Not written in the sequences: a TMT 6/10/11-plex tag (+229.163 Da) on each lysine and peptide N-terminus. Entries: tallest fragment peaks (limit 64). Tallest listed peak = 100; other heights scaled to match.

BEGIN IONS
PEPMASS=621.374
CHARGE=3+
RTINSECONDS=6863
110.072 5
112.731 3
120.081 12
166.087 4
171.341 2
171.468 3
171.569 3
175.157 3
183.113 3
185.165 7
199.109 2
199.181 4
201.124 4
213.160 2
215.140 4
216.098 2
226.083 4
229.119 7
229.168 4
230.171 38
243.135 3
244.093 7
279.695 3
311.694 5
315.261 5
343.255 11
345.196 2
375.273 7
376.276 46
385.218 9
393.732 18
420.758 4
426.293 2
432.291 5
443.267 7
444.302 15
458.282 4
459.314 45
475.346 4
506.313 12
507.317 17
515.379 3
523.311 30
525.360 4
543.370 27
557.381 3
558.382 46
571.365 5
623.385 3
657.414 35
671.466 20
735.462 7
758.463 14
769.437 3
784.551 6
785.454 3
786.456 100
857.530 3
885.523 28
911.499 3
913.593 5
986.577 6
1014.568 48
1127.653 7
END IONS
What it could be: {"ITVNEVELLVM[Oxidation]K": 0.99}
Modifications: oxidation on M11
Explained intensity: 80%
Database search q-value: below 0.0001
Species: Homo sapiens
Observed mass: 1861.100 Da
Order not fixed by the main ion series: none
Marked peaks:
* 183.11 = internal-TV-H2O
* 185.17 = internal-LV-CO
* 201.12 = internal-TV
* 213.16 = internal-LV
* 215.14 = internal-EL-CO
* 216.10 = internal-NE-CO
* 226.08 = internal-NE-H2O
* 229.12 = internal-EV
* 230.17 = whole tag
* 243.14 = internal-EL
* 244.09 = internal-NE
* 279.70 = y3-CH4SO^2
* 311.69 = y3^2
* 315.26 = a1
* 343.26 = b1
* 376.28 = y1
* 426.29 = b2-H2O
* 444.30 = b2
* 459.31 = y2-CH4SO
* 515.38 = a3
* 523.31 = y2
* 525.36 = b3-H2O
* 543.37 = b3
* 558.38 = y3-CH4SO
* 657.41 = b4
* 671.47 = y4-CH4SO
* 735.46 = y4
* 758.46 = a5
* 769.44 = b5-NH3
* 784.55 = y5-CH4SO
* 786.46 = b5
* 857.53 = a6
* 885.52 = b6
* 913.59 = y6-CH4SO
* 986.58 = a7
* 1014.57 = b7
* 1127.65 = b8

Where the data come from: Biological source: Homo sapiens. Recorded for this sample: strain: HUDEP2; material: cells; mixed conditions: wild type and HBB knockout. Enzyme used for proteolysis: trypsin. The instrument in this experiment was LTQ Orbitrap; ions were fragmented by HCD.